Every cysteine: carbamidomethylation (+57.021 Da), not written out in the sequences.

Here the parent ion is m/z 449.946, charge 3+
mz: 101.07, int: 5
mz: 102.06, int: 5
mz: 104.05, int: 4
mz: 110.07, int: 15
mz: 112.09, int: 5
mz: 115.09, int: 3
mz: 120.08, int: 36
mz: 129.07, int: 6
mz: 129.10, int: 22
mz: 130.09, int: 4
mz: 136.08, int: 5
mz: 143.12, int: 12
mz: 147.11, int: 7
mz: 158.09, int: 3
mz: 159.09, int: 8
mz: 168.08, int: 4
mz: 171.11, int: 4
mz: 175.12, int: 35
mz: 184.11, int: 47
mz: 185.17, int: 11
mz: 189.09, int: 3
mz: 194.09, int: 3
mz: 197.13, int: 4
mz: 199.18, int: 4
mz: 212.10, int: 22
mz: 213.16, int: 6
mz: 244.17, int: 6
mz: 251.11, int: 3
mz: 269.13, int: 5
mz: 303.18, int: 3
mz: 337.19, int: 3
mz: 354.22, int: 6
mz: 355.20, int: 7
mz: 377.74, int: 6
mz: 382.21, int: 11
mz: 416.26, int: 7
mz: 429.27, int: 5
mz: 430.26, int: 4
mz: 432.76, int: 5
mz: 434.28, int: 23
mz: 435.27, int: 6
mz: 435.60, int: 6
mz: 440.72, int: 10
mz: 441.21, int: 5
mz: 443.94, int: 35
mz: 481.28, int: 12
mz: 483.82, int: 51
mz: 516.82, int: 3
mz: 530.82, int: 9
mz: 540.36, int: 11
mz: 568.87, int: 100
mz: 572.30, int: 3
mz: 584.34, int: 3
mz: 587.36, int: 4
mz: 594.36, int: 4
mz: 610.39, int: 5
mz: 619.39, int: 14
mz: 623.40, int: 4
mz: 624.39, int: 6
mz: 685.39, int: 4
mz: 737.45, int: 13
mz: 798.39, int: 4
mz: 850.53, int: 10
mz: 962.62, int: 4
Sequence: QT[Dehydrated]GIVLNRPVLR
Confidence: high
Elemental formula: C60H106N20O15 | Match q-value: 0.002 | Protein: Splicing factor 3B subunit 2 (SF3B2, Q13435) | Location: 60-71 | Taxon: Homo sapiens | Order not fixed by the main ion series: N7-R8, P9-V10
What each peak is:
* 568.87 = y(10)++
* 483.82 = y(8)++
* 184.11 = a(2)+
* 443.94 = p-H2O+++
* 175.12 = y(1)+
* 434.28 = y(7)++
* 212.10 = b(2)+
* 737.45 = y(6)-NH3+
* 143.12 = GI-CO internal
* 481.28 = b(5)+
* 382.21 = b(4)+
* 540.36 = y(9)++
* 185.17 = IV-CO internal
* 850.53 = y(7)-NH3+
* 530.82 = b(10)++
* 377.74 = y(6)++
* 354.22 = a(4)+
* 213.16 = IV internal
* 610.39 = y(11)++
* 101.07 = a(1)+
* 432.76 = b(8)++
* 112.09 = R-NH3 immonium
* 269.13 = b(3)+
* 197.13 = PV internal
* 171.11 = GI internal
* 587.36 = b(11)++
* 623.40 = y(5)-NH3+
* 594.36 = b(6)+
* 158.09 = y(1)-NH3+
* 251.11 = b(3)-H2O+
* 194.09 = b(2)-H2O+

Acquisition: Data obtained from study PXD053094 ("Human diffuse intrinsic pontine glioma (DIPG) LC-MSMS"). The sample analysed here came from Homo sapiens. The protease used was trypsin. Which instrument and fragmentation? Q Exactive HF and HCD.